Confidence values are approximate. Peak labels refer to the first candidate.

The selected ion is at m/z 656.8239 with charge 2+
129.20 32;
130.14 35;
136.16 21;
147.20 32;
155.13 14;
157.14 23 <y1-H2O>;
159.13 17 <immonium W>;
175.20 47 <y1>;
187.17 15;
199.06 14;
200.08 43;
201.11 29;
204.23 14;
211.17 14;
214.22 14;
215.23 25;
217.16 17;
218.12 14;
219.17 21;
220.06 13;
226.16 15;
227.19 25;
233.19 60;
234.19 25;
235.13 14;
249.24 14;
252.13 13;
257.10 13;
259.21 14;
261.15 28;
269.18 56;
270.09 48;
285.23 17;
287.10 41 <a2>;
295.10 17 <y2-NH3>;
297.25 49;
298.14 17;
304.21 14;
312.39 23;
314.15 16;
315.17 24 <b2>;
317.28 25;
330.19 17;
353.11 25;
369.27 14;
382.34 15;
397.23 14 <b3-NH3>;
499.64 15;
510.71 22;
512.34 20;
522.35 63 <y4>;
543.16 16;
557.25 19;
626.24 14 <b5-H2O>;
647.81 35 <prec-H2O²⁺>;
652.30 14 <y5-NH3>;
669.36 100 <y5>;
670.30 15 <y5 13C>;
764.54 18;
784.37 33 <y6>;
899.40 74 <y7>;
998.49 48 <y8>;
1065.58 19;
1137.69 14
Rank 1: QWVDDFPLHR, 99%
Formula: C61H85N17O16
Calculated monoisotopic mass: 1311.6360 Da
Precursor mass error: -2.1 ppm
Matched intensity: 35%
Backbone bonds with an ion: 6 of 9
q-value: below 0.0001
Source protein: Krev interaction trapped protein 1 (KRIT1, O00522)
Protein positions: 285-294
Taxon: Homo sapiens

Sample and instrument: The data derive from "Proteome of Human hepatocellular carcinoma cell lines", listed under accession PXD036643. The sample was obtained from Homo sapiens. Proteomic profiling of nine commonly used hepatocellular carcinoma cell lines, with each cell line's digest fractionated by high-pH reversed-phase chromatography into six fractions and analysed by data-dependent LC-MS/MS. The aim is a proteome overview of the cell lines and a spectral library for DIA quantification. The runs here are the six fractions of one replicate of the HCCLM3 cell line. Sample details: run type: fraction series; strain: HCCLM3; material: cultured cells; health: hepatocellular carcinoma; medium: DMEM with 10% fetal bovine serum; extract: whole-cell lysate tryptic peptides, high-pH reversed-phase fractionated; fraction: 4. The proteins underwent trypsin digestion. Acquired on Q Exactive HF with HCD. Fragments were measured at unit resolution, so match them within 0.5 m/z.